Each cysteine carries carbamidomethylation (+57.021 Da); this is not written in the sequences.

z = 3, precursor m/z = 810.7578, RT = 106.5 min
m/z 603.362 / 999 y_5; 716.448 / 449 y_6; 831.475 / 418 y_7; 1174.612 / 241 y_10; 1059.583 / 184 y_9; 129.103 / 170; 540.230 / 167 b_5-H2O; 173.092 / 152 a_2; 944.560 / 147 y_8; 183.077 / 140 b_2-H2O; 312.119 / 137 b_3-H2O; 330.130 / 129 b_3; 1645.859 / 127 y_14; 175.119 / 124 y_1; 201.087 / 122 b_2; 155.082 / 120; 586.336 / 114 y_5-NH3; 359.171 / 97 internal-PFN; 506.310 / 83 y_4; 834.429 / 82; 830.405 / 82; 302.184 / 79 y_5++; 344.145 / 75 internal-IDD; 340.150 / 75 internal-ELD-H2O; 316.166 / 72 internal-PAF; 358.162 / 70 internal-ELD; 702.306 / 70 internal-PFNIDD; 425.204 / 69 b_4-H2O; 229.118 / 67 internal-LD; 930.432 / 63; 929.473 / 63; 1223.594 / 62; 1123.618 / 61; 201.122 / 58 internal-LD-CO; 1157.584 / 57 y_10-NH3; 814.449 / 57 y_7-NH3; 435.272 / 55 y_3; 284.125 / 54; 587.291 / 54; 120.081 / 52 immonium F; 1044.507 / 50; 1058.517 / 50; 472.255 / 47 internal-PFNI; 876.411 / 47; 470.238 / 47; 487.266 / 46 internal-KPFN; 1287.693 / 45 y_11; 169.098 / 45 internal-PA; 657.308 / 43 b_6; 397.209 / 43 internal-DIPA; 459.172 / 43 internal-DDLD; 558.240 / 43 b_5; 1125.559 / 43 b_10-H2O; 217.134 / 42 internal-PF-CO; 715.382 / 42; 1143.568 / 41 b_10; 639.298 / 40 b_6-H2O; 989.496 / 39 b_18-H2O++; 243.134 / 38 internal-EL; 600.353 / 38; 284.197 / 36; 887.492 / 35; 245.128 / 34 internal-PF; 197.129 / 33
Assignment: EAELDVKPFNIDDLDIPAFLR
ID confidence: high, 99%
Calculated monoisotopic mass: 2429.2478 Da; Mass error: +1.5 ppm; Share of listed intensity explained: 82%; Bond coverage: 15 of 20; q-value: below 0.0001

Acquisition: In terms of species, the sample is from Moorella thermoacetica ATCC 39073. The sample: strain: ATCC 39073. Proteolytic enzyme: trypsin. Run on Orbitrap Fusion Lumos, fragmented with HCD.